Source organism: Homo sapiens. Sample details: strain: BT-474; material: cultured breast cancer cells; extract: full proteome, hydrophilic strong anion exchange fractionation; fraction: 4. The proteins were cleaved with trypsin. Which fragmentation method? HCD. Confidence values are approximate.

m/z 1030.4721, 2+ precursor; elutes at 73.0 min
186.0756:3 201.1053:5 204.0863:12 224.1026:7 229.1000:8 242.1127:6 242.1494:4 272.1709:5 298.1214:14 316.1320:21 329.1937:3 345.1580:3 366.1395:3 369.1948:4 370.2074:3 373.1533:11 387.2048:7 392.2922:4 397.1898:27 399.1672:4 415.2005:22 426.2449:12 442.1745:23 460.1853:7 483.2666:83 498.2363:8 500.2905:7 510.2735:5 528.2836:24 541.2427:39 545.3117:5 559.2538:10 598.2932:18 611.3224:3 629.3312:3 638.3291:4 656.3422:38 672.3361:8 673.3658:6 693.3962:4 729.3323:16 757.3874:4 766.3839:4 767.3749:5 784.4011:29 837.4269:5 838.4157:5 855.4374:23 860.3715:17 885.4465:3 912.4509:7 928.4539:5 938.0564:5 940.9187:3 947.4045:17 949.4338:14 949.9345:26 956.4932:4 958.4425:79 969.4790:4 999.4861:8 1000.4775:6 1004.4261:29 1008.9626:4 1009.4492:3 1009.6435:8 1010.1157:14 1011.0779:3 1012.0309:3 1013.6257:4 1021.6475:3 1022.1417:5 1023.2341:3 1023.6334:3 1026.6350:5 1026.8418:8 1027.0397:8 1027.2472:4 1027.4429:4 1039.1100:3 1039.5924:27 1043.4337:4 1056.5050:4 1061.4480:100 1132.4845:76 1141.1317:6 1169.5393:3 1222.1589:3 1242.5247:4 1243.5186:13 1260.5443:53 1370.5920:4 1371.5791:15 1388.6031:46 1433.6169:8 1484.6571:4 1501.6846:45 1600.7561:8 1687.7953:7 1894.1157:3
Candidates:
  [Carbamyl]-TPMSVLQQAGGSMMDGPGPR (prob. 0.99)
Modified residues: carbamylation on the N-terminus
Molecular formula: C83H138N26O29S3
Monoisotopic mass: 2058.9285 Da
Backbone bonds with an ion: 18 of 19
Protein's organism: Homo sapiens
Measured neutral mass: 2058.930 Da
Annotation: 201.1053 = internal-PM-CO | 224.1026 = b2-H2O | 229.1000 = internal-PM | 242.1127 = b2 | 242.1494 = internal-LQ | 272.1709 = y2 | 298.1214 = internal-PMS-H2O | 316.1320 = internal-PMS | 329.1937 = y3 | 345.1580 = a3 | 370.2074 = internal-LQQ | 373.1533 = b3 | 415.2005 = internal-PMSV | 426.2449 = y4 | 442.1745 = b4-H2O | 460.1853 = b4 | 483.2666 = y5 | 528.2836 = internal-PMSVL | 541.2427 = b5-H2O | 559.2538 = b5 | 598.2932 = y6 | 656.3422 = internal-PMSVLQ | 672.3361 = b6 | 729.3323 = y7 | 860.3715 = y8 | 928.4539 = b8 | 947.4045 = y9 | 949.4338 = y19-H2O(2+) | 949.9345 = y19-NH3(2+) | 958.4425 = y19(2+) | 999.4861 = b9 | 1004.4261 = y10 | 1043.4337 = y11-H2O | 1056.5050 = b10 | 1061.4480 = y11 | 1132.4845 = y12 | 1242.5247 = y13-H2O | 1243.5186 = y13-NH3 | 1260.5443 = y13 | 1370.5920 = y14-H2O | 1371.5791 = y14-NH3 | 1388.6031 = y14 | 1484.6571 = y15-NH3 | 1501.6846 = y15 | 1600.7561 = y16 | 1687.7953 = y17